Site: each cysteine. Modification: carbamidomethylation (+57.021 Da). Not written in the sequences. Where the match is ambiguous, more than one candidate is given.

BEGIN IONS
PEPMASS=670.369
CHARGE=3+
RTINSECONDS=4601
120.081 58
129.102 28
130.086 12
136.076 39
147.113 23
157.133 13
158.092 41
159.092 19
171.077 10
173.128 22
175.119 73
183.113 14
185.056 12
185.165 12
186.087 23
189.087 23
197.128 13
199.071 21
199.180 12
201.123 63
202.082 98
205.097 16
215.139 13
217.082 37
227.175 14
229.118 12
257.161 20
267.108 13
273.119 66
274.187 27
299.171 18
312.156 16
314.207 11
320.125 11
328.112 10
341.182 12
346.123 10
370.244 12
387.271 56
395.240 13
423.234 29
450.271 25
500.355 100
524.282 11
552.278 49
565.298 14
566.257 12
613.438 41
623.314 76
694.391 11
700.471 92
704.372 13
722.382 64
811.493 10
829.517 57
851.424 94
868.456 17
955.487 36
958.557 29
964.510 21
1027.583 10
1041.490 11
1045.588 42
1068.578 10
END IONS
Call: TALHEAVEISEESIILVR (confidence 98%)
Mods: none
Matched intensity: 67%
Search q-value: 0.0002
Protein match: Ankyrin repeat protein (TDE_2693, Q73J83)
Residues: 720-737
Taxon: Treponema denticola
Measured neutral mass: 2008.085 Da
Order taken from the database: T1-H4
Peaks accounted for:
- 158.092: y(1)-NH3
- 173.128: int(IS-CO)
- 175.119: y(1)
- 183.113: int(IS-H2O)
- 189.087: int(SE-CO)
- 199.071: int(SE-H2O)
- 199.180: int(II-CO)
- 201.123: int(IS)
- 217.082: int(SE)
- 227.175: int(II)
- 229.118: int(VE)
- 257.161: y(2)-NH3
- 267.108: int(HE)
- 274.187: y(2)
- 314.207: int(SII)
- 328.112: int(SEE-H2O)
- 346.123: int(SEE)
- 370.244: y(3)-NH3
- 387.271: y(3)
- 395.240: a(4)
- 423.234: b(4)
- 500.355: y(4)
- 524.282: a(5)
- 552.278: b(5)
- 613.438: y(5)
- 623.314: b(6)
- 694.391: a(7)
- 700.471: y(6)
- 704.372: b(7)-H2O
- 722.382: b(7)
- 829.517: y(7)
- 851.424: b(8)
- 868.456: b(16)(2+)
- 958.557: y(8)
- 964.510: b(9)
- 1027.583: y(9)-H2O
- 1045.588: y(9)

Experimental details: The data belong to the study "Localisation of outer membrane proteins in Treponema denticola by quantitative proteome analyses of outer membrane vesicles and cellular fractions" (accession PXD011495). Species: Treponema denticola ATCC 35405. The sample: strain: ATCC 35405. The digest was prepared with trypsin. Measurements were performed with Q Exactive as the instrument.